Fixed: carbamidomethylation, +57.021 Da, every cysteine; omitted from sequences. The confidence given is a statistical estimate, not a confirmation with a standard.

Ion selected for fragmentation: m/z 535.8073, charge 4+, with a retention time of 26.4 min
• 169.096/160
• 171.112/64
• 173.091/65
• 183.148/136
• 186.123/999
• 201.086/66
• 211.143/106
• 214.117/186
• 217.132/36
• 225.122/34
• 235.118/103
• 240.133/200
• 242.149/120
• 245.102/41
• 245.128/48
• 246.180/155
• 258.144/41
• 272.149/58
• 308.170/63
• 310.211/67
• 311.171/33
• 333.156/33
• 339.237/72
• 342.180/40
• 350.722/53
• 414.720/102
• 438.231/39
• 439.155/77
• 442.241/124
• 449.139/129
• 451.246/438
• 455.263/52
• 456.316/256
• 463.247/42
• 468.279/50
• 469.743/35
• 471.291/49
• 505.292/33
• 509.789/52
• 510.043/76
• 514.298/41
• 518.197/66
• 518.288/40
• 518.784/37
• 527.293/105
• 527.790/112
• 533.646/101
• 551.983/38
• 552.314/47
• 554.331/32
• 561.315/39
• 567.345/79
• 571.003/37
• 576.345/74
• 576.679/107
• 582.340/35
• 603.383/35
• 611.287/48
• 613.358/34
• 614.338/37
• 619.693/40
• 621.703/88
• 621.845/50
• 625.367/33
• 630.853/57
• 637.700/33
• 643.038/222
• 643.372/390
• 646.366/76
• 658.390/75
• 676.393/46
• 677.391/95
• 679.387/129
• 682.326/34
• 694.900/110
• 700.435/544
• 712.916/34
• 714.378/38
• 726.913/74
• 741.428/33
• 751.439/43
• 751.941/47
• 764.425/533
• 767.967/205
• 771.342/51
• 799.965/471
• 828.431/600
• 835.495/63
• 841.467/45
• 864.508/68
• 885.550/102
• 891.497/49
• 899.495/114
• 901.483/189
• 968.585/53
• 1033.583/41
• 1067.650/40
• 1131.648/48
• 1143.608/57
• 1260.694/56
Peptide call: NVAEKPIKEVM[Oxidation]GKPFPIVK
Chance of being right: 0.99
Mods: oxidation on M11; Elemental formula: C99H166N24O26S; Theoretical neutral mass: 2139.2126 Da; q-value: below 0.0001; Observed mass: 2139.200 Da
Ions assigned: 246.180: y2 | 456.316: y4 | 603.383: y5 | 700.435: y6 | 350.722: y6 2+ | 885.550: y8 | 1131.648: y10 | 1260.694: y11 | 630.853: y11 2+ | 694.900: y12 2+ | 751.439: y13 2+ | 799.965: y14 2+ | 533.646: y14 3+ | 576.345: y15 3+ | 643.038: y17 3+ | 214.117: b2 | 438.231: b12 3+ | 968.585: y9-CH4SO | 1067.650: y10-CH4SO | 621.845: y11-H2O 2+ | 767.967: y14-CH4SO 2+ | 311.171: b6-H2O 2+ | 186.123: a2 | 310.211: internal PIV | 333.156: internal M[Oxidation]GK | 339.237: internal KPI | 342.180: internal PFP | 455.263: internal PFPI | 468.279: internal EKPI | 554.331: internal PFPIV | 567.345: internal PIKEV | 714.378: internal PIKEVM[Oxidation] | 576.679: y15 3+ isotope | 643.372: y17 3+ isotope | 751.941: y13 2+ isotope

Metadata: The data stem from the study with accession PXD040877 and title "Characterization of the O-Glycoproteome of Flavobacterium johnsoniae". Sample: Flavobacterium johnsoniae UW101. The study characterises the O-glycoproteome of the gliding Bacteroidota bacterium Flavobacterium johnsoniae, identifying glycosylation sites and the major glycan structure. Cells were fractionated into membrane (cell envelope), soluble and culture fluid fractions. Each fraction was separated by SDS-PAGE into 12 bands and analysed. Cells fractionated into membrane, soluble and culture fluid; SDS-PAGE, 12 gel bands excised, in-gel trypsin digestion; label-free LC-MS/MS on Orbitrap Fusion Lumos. Experimental condition: strain: UW101; material: soluble fraction; extract: SDS-PAGE gel bands, trypsin digest. The proteins underwent trypsin digestion. What were the spectra measured on? Orbitrap Fusion Lumos.